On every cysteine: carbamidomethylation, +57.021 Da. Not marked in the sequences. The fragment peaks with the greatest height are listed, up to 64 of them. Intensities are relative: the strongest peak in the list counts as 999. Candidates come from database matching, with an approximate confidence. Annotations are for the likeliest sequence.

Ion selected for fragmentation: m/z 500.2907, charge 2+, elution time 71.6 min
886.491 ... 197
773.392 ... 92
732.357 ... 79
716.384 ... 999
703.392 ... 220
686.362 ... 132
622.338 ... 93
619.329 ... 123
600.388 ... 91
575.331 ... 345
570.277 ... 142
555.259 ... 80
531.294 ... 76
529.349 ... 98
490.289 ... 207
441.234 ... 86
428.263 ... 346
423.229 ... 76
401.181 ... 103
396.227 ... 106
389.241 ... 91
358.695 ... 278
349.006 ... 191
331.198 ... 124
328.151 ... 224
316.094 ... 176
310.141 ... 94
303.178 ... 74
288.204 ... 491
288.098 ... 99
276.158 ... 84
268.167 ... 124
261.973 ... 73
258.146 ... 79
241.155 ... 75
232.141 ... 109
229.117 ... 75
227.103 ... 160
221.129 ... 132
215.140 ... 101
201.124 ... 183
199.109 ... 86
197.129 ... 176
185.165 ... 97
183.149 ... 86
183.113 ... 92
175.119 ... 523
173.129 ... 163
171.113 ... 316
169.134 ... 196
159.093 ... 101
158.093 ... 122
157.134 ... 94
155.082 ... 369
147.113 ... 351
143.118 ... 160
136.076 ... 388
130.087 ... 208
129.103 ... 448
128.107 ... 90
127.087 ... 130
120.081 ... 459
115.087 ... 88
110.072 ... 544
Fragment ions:
147.113,y1
276.158,y2
389.241,y3
490.289,y4
619.329,y5
716.384,y6
358.695,y6++
886.491,y8
171.113,b2
129.103,y1-H2O
130.087,y1-NH3
258.146,y2-H2O
143.118,a2
268.167,internal-GLP
310.141,internal-PET-H2O
328.151,internal-PET
441.234,internal-LPET
570.277,internal-PETLE
Possible identities: {"LGLPETLEK": 0.99}
Molecular formula: C45H78N10O15
Precursor error: +2.0 ppm
Protein match: Peptidase metallopeptidase domain-containing protein (A0A8R2AR74)
Protein positions: 704-712
Species: Bombyx mori
Neutral mass: 998.567 Da
Stretches of unproven order: none

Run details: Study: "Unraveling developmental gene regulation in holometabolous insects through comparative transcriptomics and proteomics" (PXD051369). Origin (species): Bombyx mori. Conditions of this sample: material: whole animal; time: pupa, day 3 post-pupation; stage: pupa. Digestion was done with trypsin. Spectra were recorded on Orbitrap Exploris 480 using HCD fragmentation.